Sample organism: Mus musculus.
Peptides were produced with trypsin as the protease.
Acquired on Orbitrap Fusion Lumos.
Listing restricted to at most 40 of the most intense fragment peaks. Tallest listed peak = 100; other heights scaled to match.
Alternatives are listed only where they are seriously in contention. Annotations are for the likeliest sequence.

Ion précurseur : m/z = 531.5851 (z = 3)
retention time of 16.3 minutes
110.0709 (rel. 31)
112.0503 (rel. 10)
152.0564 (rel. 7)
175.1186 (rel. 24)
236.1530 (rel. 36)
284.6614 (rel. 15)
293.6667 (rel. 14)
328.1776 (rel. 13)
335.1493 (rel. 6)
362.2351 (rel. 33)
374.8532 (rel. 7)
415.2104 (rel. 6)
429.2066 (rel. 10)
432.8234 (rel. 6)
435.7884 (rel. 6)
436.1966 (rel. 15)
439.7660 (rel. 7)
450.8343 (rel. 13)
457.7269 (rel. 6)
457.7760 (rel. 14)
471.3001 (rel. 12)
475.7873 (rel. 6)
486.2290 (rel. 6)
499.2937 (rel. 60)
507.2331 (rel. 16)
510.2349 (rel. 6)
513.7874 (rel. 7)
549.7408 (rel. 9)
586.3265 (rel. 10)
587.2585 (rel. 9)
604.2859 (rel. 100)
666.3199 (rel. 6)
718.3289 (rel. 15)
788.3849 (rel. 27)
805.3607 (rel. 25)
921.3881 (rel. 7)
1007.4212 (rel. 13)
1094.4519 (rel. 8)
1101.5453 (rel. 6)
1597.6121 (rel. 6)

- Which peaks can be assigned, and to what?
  [(175.1186, "y1 +R"), (335.1493, "y2 +C(cam)"), (436.1966, "y3 +T"), (507.2331, "y4 +A"), (604.2859, "y5 +P"), (718.3289, "y6 +N"), (805.3607, "y7 +S"), (1007.4212, "y9 +SD"), (1094.4519, "y10 +S"), (362.2351, "b1 +(tmtpro)-G"), (499.2937, "b2 +H"), (586.3265, "b3 +S"), (293.6667, "b3++"), (788.3849, "b5 +SD"), (587.2585, "y5-NH3"), (284.6614, "b3-H2O++"), (328.1776, "b4-H2O++"), (429.2066, "b6-H2O++"), (486.2290, "b7-H2O++"), (471.3001, "a2"), (110.0709, "imm(H)")]

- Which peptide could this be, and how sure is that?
  1) (tmtpro)-GHSSDSNPATC(cam)R - 0.99

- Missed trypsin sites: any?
  Missed sites: 0.